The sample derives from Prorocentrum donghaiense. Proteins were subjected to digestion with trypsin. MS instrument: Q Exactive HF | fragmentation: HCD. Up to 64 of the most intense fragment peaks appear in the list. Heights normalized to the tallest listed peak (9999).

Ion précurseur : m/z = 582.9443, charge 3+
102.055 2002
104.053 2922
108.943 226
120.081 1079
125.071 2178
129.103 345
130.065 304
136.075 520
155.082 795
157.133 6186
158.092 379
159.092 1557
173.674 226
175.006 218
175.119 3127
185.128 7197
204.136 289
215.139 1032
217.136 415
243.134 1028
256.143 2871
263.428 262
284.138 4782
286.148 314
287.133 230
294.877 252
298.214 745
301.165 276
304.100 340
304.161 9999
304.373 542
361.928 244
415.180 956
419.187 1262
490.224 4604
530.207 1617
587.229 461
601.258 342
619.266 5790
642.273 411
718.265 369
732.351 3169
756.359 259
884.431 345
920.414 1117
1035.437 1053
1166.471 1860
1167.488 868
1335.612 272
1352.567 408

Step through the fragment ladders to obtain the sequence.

The precursor, m/z 582.9443 with charge state 3+, has neutral mass 1745.811 Da.

With water plus a proton (19.018) as the starting point, the y ladder from the C-terminus reads:
y1 175.119: +156.101 = R
y2 304.161: +129.042 = E
y3 419.187: +115.026 = D
y4 490.224: +71.037 = A
y5 619.266: +129.042 = E
y6 732.351: +113.085 = L/I
y8 920.414: +188.063 = maybe G + M, or S + T; order not shown
y9 1035.437: +115.023 = D
y10 1166.471: +131.034 = M
y11 1352.567: +186.096 = W
Gap from the last y ion to MH+: 394.25 = a gap of unknown composition

The b series goes from the N-terminus, and its starting value is a proton (1.007):
b2 185.128: +184.121 = maybe A + L/I; order not shown
b3 298.214: +113.086 = L/I
b ion 884.431: +586.217 = a gap of unknown composition

The complement of y 1352.567 lies 97.04 from b 298.214: P
The complement of y 920.414 lies 57.02 from b 884.431: G
The complement of y 732.351 lies 131.04 from b 884.431: M

Sequence with mass gaps: <gap 184.121>LPWMDGMLEADER. I and L are not distinguished.

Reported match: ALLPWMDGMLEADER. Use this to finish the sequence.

184.121: AL, 184.121 by calculation
Calculated mass 1745.812 Da; observed 1745.811 Da.

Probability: 99%
Peak identities:
* 304.161 = y2
* 185.128 = b2
* 157.133 = a2
* 619.266 = y5
* 284.138 = internal-PW
* 490.224 = y4
* 732.351 = y6
* 175.119 = y1
* 104.053 = imm. M
* 256.143 = internal-PW-CO
* 102.055 = imm. E
* 1166.471 = y10
* 530.207 = internal-PWMD
* 159.092 = imm. W
* 419.187 = y3
* 920.414 = y8
* 1035.437 = y9
* 215.139 = internal-LE-CO
* 243.134 = internal-LE
* 415.180 = internal-PWM
* 298.214 = b3
* 587.229 = internal-PWMDG
* 1352.567 = y11
* 158.092 = y1-NH3
* 718.265 = internal-PWMDGM
* 884.431 = b8
* 601.258 = y5-H2O
* 286.148 = y2-H2O
* 287.133 = y2-NH3